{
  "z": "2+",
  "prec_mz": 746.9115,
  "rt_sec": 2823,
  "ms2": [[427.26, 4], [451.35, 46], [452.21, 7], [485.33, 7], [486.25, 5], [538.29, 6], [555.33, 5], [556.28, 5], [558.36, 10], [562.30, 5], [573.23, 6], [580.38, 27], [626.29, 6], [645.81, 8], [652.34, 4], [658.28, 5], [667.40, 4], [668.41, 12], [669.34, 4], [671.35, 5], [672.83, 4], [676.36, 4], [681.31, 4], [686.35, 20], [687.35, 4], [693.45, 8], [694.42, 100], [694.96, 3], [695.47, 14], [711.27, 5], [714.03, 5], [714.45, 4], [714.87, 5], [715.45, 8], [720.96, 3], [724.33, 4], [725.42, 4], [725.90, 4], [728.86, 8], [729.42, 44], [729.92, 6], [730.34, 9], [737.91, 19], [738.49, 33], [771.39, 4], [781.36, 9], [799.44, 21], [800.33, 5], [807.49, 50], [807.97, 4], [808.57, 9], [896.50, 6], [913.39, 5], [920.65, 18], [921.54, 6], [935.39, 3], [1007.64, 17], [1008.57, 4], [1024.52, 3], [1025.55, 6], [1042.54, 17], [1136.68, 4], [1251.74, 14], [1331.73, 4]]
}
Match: IQDESLINEK[TMTpro]
Match confidence: near certain, 99%
Other possibilities: nothing close
Formula: C58[13C]7H110N14[15N]2O23
Precursor error: -1.4 ppm
Bonds covered: 8 of 9
Neutral mass: 1491.808 Da
Residues the ladder does not order: I1-Q2
Peak assignments:
y1: 451.35
y1 13C: 452.21
b4: 486.25
b5-18: 555.33
y2-18: 562.30
b5: 573.23
y2: 580.38
b6-18: 668.41
y3-18: 676.36
b6: 686.35
b6 13C: 687.35
y3: 694.42
p-18^2: 737.91
b7-18: 781.36
b7: 799.44
b7 13C: 800.33
y4: 807.49
b8-17: 896.50
b8: 913.39
y5: 920.65
y5 13C: 921.54
y6: 1007.64
y6 13C: 1008.57
b9-18: 1024.52
b9-17: 1025.55
b9: 1042.54
y7: 1136.68
y8: 1251.74

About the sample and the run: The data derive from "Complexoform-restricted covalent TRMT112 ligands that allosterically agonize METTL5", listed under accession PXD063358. Origin (species): Homo sapiens. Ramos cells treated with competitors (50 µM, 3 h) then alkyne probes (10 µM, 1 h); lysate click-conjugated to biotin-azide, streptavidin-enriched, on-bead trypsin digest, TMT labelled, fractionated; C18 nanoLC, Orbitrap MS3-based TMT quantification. The sample: strain: Ramos; material: cells; extract: streptavidin enrichment of probe-labelled proteins (protein-directed ABPP); method: TMT multiplex, MS3, Orbitrap; multiplexed conditions: DMSO or competitors FWG-1A, FWG-1B, FWG-2A, FWG-2B (50 µM, 3 h) followed by alkyne probes FWG-3A, FWG-3B, FWG-4A, FWG-4B (10 µM, 1 h); fraction: 03. Proteolytic enzyme: trypsin. Ions fragmented via CID. Expect fragment mass errors of up to 0.5 m/z.